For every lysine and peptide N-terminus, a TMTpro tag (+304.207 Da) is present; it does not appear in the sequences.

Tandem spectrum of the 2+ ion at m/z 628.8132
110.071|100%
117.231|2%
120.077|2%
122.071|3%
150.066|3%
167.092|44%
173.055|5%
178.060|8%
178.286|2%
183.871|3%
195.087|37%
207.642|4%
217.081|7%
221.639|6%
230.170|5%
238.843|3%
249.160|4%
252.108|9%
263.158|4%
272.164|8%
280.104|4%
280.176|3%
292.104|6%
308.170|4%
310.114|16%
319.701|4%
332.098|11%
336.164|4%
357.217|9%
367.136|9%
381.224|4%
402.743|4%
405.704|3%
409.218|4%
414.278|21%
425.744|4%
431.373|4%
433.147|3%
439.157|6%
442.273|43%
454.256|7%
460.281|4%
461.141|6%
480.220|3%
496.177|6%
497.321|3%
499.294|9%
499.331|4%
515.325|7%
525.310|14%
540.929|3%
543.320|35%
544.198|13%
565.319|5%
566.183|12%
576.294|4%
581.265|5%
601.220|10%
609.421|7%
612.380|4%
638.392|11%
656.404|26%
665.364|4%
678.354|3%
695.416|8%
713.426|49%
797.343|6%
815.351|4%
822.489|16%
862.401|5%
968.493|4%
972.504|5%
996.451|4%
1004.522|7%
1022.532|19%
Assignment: HTLGHGDES - 99%
Modified residues: only the fixed ones
Cleavages seen: 8 of 8
Protein: Ferritin heavy chain (Fth1, P09528)
Position in protein: 174-182
Taxon: Mus musculus
Observed mass: 1255.612 Da
Order not fixed by the main ion series: none
Explained peaks: {"110.071": "H immonium", "167.092": "GH-CO internal", "173.055": "GD internal", "195.087": "GH internal", "217.081": "y2-H2O", "252.108": "GHG internal", "308.170": "LGH internal", "310.114": "HGD internal", "357.217": "b4++", "367.136": "GHGD internal", "409.218": "TLGH internal", "414.278": "a1", "425.744": "b5++", "439.157": "HGDE internal", "442.273": "b1", "454.256": "b6++", "515.325": "a2", "525.310": "b2-H2O", "543.320": "b2", "544.198": "y5", "576.294": "b8++", "601.220": "y6", "638.392": "b3-H2O", "656.404": "b3", "695.416": "b4-H2O", "713.426": "b4", "797.343": "y8-H2O", "815.351": "y8", "1004.522": "b7-H2O", "1022.532": "b7"}

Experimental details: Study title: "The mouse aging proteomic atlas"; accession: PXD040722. Sample organism: Mus musculus. Conditions of this sample: strain: C57BL/6J; genotype: wild type; mixed in run: ages 6, 15, 24 and 30 months. The proteins underwent trypsin digestion. The spectra were recorded on Orbitrap Fusion Lumos.